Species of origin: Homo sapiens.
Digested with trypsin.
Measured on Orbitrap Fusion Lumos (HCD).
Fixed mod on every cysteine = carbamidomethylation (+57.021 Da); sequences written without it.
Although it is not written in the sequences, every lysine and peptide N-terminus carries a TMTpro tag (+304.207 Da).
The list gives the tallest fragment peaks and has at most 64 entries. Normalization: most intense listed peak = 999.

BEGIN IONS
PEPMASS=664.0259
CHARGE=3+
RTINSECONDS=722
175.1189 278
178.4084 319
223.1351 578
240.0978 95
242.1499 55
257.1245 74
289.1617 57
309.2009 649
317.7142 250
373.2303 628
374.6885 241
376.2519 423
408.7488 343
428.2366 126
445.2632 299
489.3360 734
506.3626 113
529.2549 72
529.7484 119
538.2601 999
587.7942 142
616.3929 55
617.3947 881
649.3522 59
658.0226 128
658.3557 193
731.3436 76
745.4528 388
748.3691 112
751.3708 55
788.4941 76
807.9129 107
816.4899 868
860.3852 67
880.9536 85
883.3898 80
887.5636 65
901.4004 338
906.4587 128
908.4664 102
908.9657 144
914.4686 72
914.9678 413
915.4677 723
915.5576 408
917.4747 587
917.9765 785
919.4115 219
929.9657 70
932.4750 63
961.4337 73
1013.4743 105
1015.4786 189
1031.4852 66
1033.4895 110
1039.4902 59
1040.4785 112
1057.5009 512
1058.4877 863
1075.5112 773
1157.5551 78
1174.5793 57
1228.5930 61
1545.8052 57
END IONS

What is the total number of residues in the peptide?
Residues: 15.

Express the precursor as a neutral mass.
Taking the proton mass 1.00728 off the m/z and then multiplying by 3 gives 1989.056 Da.

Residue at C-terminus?
Arginine, symbol R.

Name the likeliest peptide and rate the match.
1. ALQQAVPTESTDNRR	99%

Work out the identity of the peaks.
y1 = 175.1189 | y3++ = 223.1351 | internal LQ = 242.1499 | internal QQ = 257.1245 | y6++ = 374.6885 | b1 = 376.2519 | y3-NH3 = 428.2366 | y3 = 445.2632 | b2 = 489.3360 | y9-H2O++ = 529.2549 | y9-NH3++ = 529.7484 | y9++ = 538.2601 | y10++ = 587.7942 | b3 = 617.3947 | precursor-H2O+++ = 658.0226 | precursor-NH3+++ = 658.3557 | y6-NH3 = 731.3436 | b4 = 745.4528 | y6 = 748.3691 | y13++ = 751.3708 | a5 = 788.4941 | y14++ = 807.9129 | b5 = 816.4899 | y7-NH3 = 860.3852 | a6 = 887.5636 | b6 = 915.5576 | y8-NH3 = 961.4337 | y9-H2O = 1057.5009 | y9-NH3 = 1058.4877 | y9 = 1075.5112 | y10-NH3 = 1157.5551 | y10 = 1174.5793 | y11-NH3 = 1228.5930 | b12 = 1545.8052

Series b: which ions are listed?
b1, b2, b3, b4, b5, b6 and b12.

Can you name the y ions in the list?
y1, y3, y6, y9, y10, y13 and y14.

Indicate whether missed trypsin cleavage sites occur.
1 left uncut: after R14.

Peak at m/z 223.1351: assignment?
Peak at m/z 223.1351, assigned y3++: the last 3 residues (NRR), charge 2+.